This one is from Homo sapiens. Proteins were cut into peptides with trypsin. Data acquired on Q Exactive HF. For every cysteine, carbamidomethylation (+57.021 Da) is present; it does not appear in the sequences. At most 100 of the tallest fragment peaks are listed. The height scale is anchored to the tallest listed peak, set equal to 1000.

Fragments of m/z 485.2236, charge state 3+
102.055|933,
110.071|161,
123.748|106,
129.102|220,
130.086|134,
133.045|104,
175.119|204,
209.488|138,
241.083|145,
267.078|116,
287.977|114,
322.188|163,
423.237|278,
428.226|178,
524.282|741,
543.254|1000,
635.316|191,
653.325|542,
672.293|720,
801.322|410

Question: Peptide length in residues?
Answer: Number of residues: 12.

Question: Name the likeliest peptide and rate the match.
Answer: ARAEDEEETTFR
Confidence: firm

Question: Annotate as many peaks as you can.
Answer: 543.25 b5, 102.06 Imm-E, 524.28 y4, 672.29 b6, 653.33 y5, 423.24 y3, 175.12 y1, 635.32 y5-H2O, 428.23 b4, 322.19 y2

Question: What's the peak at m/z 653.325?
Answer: Identity of m/z 653.325: y5 - the last 5 residues (ETTFR), charge 1+.

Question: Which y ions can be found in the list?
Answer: y1, y2, y3, y4 and y5.

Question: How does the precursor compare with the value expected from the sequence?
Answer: Referenced to the computed m/z of 485.2233, the error is +0.6 ppm.